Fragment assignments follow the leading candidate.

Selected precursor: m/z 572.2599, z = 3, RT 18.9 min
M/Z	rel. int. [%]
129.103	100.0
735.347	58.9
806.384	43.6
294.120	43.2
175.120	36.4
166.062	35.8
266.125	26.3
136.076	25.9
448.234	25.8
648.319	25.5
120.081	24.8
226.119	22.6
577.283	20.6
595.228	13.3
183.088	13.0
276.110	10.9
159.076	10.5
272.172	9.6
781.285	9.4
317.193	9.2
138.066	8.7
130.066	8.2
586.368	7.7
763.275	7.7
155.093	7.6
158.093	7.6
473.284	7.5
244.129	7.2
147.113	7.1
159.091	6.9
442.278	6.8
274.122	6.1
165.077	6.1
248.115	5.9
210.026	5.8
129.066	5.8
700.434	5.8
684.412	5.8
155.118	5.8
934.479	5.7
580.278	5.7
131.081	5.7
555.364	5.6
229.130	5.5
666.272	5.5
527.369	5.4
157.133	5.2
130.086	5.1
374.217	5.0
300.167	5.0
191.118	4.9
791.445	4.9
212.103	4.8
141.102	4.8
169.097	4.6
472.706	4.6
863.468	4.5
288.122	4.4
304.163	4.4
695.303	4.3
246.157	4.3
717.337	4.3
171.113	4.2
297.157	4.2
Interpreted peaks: 175.12 is y1 +R | 246.16 is y2 +A | 317.19 is y3 +A | 448.23 is y4 +M | 577.28 is y5 +E | 648.32 is y6 +A | 735.35 is y7 +S | 806.38 is y8 +A | 934.48 is y9 +K | 166.06 is b1 +[Formyl]-H | 294.12 is b2 +Q | 595.23 is b4 +WD | 781.29 is b6 +AD | 158.09 is y1-NH3 | 229.13 is y2-NH3 | 300.17 is y3-NH3 | 717.34 is y7-H2O | 276.11 is b2-H2O | 763.28 is b6-H2O | 138.07 is a1 | 266.13 is a2 | 131.08 is int(AS-CO) | 159.08 is int(AS) | 244.13 is int(DK) | 274.12 is int(MAA) | 288.12 is int(SAE) | 159.09 is imm W
Peptide call: [Formyl]-HQWDADKASAEMAAR, probability 90%
Mods: formylation on the N-terminus
Backbone bonds with an ion: 12 of 14
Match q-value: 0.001
Neutral mass: 1713.758 Da
Order not shown by the fragments: W3-D4, A5-D6

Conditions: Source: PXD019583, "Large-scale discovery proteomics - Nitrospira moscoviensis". Sample: Nitrospira moscoviensis. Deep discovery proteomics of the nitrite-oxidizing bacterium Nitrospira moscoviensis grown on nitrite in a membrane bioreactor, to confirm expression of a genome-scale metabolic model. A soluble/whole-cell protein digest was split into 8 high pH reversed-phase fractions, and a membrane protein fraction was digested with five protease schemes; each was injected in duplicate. The sample: strain: M-1; genome: NZ_CP011801.1; material: cells; medium: NOB mineral salts medium with nitrite; setting: membrane bioreactor, steady state; extract: membrane protein fraction (DDM solubilised). Enzymatic digestion was performed using trypsin. The instrument in this experiment was Q Exactive.